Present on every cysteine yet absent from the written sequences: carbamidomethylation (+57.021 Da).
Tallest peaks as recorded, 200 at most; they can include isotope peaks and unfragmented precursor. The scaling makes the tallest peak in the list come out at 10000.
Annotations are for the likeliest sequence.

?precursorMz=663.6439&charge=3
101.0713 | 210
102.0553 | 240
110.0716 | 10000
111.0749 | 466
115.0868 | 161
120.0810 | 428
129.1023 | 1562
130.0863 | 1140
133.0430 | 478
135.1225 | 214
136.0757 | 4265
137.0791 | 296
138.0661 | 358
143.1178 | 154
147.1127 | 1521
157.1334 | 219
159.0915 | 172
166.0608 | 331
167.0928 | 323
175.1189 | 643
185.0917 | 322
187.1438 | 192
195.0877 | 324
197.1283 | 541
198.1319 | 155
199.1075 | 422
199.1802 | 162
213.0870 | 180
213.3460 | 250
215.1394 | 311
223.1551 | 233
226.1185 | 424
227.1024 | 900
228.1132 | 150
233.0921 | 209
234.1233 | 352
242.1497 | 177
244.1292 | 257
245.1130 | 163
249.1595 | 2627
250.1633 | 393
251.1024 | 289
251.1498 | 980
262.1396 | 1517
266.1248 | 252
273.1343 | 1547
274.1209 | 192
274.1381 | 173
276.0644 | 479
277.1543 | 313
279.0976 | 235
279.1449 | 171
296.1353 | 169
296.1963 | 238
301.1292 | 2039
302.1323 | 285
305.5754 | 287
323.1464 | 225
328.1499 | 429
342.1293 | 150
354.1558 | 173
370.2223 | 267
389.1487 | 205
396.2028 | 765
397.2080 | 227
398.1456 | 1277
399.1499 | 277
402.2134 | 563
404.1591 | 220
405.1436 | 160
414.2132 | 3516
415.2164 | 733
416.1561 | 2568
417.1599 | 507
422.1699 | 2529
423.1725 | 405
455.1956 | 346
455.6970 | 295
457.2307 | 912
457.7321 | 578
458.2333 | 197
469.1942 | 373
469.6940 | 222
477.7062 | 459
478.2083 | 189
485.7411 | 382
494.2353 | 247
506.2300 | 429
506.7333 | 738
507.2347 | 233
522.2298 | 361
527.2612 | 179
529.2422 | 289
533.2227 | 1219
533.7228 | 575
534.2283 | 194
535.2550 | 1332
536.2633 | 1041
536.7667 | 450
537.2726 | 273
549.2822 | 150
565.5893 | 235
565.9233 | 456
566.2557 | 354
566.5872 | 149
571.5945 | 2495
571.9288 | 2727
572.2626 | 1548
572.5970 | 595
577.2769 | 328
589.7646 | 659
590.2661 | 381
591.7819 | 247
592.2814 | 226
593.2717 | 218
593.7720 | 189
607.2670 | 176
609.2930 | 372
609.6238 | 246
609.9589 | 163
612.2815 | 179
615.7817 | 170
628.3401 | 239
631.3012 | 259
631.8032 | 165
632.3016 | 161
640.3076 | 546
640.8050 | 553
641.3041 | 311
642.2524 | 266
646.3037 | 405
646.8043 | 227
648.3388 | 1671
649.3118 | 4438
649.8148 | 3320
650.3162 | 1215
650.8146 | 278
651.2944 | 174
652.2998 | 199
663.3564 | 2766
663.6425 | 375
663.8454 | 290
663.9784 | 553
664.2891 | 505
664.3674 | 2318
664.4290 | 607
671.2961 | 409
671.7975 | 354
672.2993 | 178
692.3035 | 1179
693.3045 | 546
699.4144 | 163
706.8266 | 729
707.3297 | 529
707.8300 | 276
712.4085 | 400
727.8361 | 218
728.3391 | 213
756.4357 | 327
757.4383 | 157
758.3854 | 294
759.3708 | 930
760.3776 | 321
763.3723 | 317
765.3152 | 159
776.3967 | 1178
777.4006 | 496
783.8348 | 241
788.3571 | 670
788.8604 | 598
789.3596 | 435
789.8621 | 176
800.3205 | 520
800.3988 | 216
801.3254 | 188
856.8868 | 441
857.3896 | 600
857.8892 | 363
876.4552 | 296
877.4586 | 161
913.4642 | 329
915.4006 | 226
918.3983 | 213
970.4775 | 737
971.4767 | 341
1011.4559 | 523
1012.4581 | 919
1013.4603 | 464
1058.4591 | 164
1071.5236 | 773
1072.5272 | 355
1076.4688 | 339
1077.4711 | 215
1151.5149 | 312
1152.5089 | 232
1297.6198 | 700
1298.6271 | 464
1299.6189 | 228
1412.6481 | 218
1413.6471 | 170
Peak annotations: 147.1127 -> y1+, 262.1396 -> y2+, 422.1699 -> y3+, 535.2550 -> y4+, 648.3388 -> y5+, 776.3967 -> y6+, 457.2307 -> y7++, 970.4775 -> y8+, 485.7411 -> y8++, 1071.5236 -> y9+, 1297.6198 -> y11+, 649.3118 -> y11++, 1412.6481 -> y12+, 706.8266 -> y12++, 788.3571 -> y13++, 856.8868 -> y14++, 571.5945 -> y14+++, 609.2930 -> y15+++, 277.1543 -> b2+, 414.2132 -> b3+, 577.2769 -> b4+, 692.3035 -> b5+, 918.3983 -> b7+, 1076.4688 -> b9+, 607.2670 -> b10++, 671.2961 -> b11++, 727.8361 -> b12++, 129.1023 -> y1-H2O+, 130.0863 -> y1-NH3+, 244.1292 -> y2-H2O+, 245.1130 -> y2-NH3+, 404.1591 -> y3-H2O+, 405.1436 -> y3-NH3+, 758.3854 -> y6-H2O+, 759.3708 -> y6-NH3+, 527.2612 -> y9-H2O++, 591.7819 -> y10-H2O++, 640.3076 -> y11-H2O++, 640.8050 -> y11-NH3++, 396.2028 -> b3-H2O+, 1058.4591 -> b9-H2O+, 249.1595 -> a2+, 549.2822 -> a4+, 663.6425 -> precursor+++, 167.0928 -> int GH-CO, 185.0917 -> int DP-CO, 195.0877 -> int GH, 199.1075 -> int PE-CO, 213.0870 -> int DP, 223.1551 -> int LH-CO, 227.1024 -> int PE, 242.1497 -> int QL, 251.1024 -> int YD-CO, 251.1498 -> int LH, 266.1248 -> int HQ, 273.1343 -> int HY-CO, 274.1209 -> int LC, 276.0644 -> int CD, 279.0976 -> int YD, 296.1353 -> int TGH, 301.1292 -> int HY, 323.1464 -> int GHQ, 328.1499 -> int PET, 342.1293 -> int DPE, 389.1487 -> int LCD, 416.1561 -> int HYD, 522.2298 -> int PETGH, 529.2422 -> int LHYD, 101.0713 -> immonium Q, 102.0553 -> immonium E, 110.0716 -> immonium H, 133.0430 -> immonium C(cam), 136.0757 -> immonium Y, 111.0749 -> immonium H 13C, 137.0791 -> immonium Y 13C, 250.1633 -> a2+ 13C, 274.1381 -> int HY-CO 13C, 302.1323 -> int HY 13C, 397.2080 -> b3-H2O+ 13C, 415.2164 -> b3+ 13C, 417.1599 -> int HYD 13C, 423.1725 -> y3+ 13C, 457.7321 -> y7++ 13C, 458.2333 -> y7++ 13C2, 571.9288 -> y14+++ 13C, 572.2626 -> y14+++ 13C2, 572.5970 -> y14+++ 13C3, 592.2814 -> y10-H2O++ 13C, 609.6238 -> y15+++ 13C, 609.9589 -> y15+++ 13C2, 641.3041 -> y11-NH3++ 13C, 649.8148 -> y11++ 13C, 650.3162 -> y11++ 13C2, 650.8146 -> y11++ 13C3, 663.9784 -> precursor+++ 13C, 671.7975 -> b11++ 13C, 672.2993 -> b11++ 13C2, 693.3045 -> b5+ 13C, 707.3297 -> y12++ 13C, 707.8300 -> y12++ 13C2, 728.3391 -> b12++ 13C, 760.3776 -> y6-NH3+ 13C, 777.4006 -> y6+ 13C, 788.8604 -> y13++ 13C, 789.3596 -> y13++ 13C2, 789.8621 -> y13++ 13C3, 857.3896 -> y14++ 13C, 857.8892 -> y14++ 13C2, 971.4767 -> y8+ 13C, 1072.5272 -> y9+ 13C, 1077.4711 -> b9+ 13C, 1298.6271 -> y11+ 13C, 1299.6189 -> y11+ 13C2, 1413.6471 -> y12+ 13C
Proposed sequence: YLHYDPETGHQLLCDK - 0.99
Calculated monoisotopic mass: 1987.9098 Da | Error: +0.0 ppm | Bond coverage: 14 of 15 | Protein: Tumor necrosis factor receptor superfamily member 11B (Tnfrsf11b, O08712) | Taxon: Mus musculus

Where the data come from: Species of origin: Mus musculus. Sample conditions: treatment: pulsed SILAC heavy lysine diet. The proteins underwent trypsin digestion. Fragmentation used: HCD.